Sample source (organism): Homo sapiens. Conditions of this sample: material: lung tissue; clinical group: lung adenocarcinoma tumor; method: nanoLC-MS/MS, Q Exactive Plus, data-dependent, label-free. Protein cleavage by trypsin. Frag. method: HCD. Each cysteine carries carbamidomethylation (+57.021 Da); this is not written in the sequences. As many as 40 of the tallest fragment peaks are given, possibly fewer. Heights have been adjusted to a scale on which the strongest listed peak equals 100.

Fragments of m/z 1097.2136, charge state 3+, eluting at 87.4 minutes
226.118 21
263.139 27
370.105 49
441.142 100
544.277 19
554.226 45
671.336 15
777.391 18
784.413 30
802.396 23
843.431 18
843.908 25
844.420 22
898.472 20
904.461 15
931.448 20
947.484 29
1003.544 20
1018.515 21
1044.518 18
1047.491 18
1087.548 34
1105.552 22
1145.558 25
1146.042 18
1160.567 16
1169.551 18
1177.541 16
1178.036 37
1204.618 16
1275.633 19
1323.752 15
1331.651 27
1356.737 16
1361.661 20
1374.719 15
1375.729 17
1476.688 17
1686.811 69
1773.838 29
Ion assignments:
263.139	b6-NH3^2+
544.277	b11-H2O^2+
671.336	b7
784.413	b8
802.396	y7
843.908	y15^2+
898.472	b18-H2O^2+
931.448	y8
947.484	b9
1018.515	b10
1044.518	y9
1087.548	b11-H2O
1105.552	b11
1145.558	y10
1204.618	b12
1275.633	b13
1361.661	y12
1476.688	y13
1686.811	y15
1773.838	y16
Candidates: {"AGDKAVEIYASVAQLSPLDSETLENEANNIK": "99%"}
PTMs: none | Theoretical neutral mass: 3288.6361 Da | Mass error: -5.2 ppm | Matched intensity: 49% | Cleavages seen: 15 of 30 | Source protein: Laminin subunit gamma-1 (LAMC1, P11047) | Residues: 1260-1290 | Protein's organism: Homo sapiens | Neutral mass: 3288.619 Da | Stretches of unproven order: A1-E7, Q14-L15, P17-L18, S20-E21, N25-K31